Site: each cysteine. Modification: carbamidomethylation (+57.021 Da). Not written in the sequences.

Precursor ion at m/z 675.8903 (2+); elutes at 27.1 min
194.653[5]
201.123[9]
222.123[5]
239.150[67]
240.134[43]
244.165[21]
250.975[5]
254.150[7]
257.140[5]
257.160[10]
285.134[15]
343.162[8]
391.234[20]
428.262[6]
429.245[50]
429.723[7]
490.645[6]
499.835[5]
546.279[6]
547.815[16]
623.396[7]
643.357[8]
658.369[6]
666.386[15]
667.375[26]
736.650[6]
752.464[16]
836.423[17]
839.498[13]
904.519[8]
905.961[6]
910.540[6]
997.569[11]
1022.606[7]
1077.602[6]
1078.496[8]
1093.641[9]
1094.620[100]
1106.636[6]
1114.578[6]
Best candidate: QKPSASPLLPGQK
ID confidence: very strong, 99%
Precursor error: -0.5 ppm; Explained intensity: 63%; Bonds covered: 6 of 12; Protein's organism: Chaetomium thermophilum
Interpreted peaks:
- 429.245: y4
- 752.464: y7
- 839.498: y8
- 910.540: y9
- 997.569: y10
- 1094.620: y11
- 547.815: y11 2+
- 257.160: b2
- 1077.602: y11-NH3
- 239.150: b2-H2O
- 240.134: b2-NH3
- 904.519: b9-H2O
- 667.375: p-NH3 2+
- 343.162: int(PSAS)

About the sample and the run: Sample source (organism): Thermochaetoides thermophila. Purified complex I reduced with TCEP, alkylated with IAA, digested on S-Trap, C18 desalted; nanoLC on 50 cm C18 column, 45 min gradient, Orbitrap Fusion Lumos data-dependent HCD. The sample: material: purified mitochondrial complex I. Digested with trypsin. MS2 spectra: HCD, acquired on Orbitrap Fusion Lumos.